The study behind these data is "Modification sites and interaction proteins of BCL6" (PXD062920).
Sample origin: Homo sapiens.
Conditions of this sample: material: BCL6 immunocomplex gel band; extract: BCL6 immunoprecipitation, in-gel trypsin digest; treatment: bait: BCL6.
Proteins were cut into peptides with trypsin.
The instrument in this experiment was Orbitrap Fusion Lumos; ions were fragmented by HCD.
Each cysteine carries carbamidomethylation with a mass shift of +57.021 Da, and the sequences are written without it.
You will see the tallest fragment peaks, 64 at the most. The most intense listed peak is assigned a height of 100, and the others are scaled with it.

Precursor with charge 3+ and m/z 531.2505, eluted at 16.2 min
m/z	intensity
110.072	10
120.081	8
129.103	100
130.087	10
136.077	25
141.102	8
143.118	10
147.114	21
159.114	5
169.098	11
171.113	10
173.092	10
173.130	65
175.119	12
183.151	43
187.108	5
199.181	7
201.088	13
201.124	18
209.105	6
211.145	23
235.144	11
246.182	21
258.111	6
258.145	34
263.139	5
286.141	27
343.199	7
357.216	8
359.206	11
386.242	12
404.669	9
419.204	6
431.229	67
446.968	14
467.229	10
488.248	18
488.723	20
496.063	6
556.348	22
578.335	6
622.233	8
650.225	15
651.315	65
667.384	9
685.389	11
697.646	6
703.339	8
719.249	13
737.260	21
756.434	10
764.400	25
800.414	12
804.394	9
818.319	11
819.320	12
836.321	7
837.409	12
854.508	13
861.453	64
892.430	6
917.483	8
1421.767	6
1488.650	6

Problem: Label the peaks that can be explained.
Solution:
110.072	immonium H
136.077	immonium Y
258.145	y3
343.199	y7++
386.242	y4
556.348	y6
622.233	a5
650.225	b5
667.384	y7-H2O
685.389	y7
719.249	b6-H2O
737.260	b6
756.434	y8
818.319	b7-H2O
819.320	b7-H2O 13C
836.321	b7

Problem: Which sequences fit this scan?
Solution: SDM(ox)HYSVAEGLKPAA (probable, 90%) / SDMH(ox)YSVAEGLKPAA (unlikely, 5%)
The doubt is over which residue is modified.

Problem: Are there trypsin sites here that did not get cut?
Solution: Missed sites: 0.